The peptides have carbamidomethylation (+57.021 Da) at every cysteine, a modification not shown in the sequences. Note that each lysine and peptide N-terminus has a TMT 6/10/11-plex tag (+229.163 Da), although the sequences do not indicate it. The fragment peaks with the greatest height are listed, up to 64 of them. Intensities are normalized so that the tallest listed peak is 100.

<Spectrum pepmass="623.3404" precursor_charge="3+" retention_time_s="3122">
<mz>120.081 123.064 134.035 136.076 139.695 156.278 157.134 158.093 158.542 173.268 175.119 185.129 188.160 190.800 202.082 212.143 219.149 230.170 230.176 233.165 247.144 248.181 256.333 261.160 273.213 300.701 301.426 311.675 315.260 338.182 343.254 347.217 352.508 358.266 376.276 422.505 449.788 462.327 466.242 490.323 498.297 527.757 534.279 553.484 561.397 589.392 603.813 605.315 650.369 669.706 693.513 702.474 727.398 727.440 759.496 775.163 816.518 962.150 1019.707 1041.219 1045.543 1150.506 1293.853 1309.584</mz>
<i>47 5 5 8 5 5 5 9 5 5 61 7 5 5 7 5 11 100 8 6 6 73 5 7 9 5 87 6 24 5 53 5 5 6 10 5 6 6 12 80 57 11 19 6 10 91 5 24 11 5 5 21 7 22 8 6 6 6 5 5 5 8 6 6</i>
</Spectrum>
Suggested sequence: LFVIGGSNNDAGYRR, very high
Matched intensity: 55%
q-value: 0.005
From protein: Kelch-like protein 22 (Klhl22, Q99JN2)
Location: 495-509
Species: Mus musculus
Stretches of unproven order: S7-D10, A11-R14
Labelled peaks:
m/z 230.17: tag ion
m/z 589.39: b3
m/z 490.32: b2
m/z 175.12: y1
m/z 343.25: b1
m/z 120.08: imm(F)
m/z 315.26: a1
m/z 605.32: y5-NH3
m/z 702.47: b4
m/z 534.28: y4-NH3
m/z 219.15: int FV-CO
m/z 561.40: a3
m/z 158.09: y1-NH3
m/z 136.08: imm(Y)
m/z 759.50: b5
m/z 202.08: int SN
m/z 816.52: b6
m/z 247.14: int FV
m/z 462.33: a2
m/z 311.68: y5 2+

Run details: Species sampled: Mus musculus. The sample: run type: fraction series; material: hippocampus; time: 12 months of age; extract: RIPA-insoluble fraction (8 M urea, 2% SDS); tmt mix: wild type and N40K transgenic; fraction: 35. Peptides were produced with trypsin as the protease. Data were collected with HCD fragmentation on Q Exactive HF.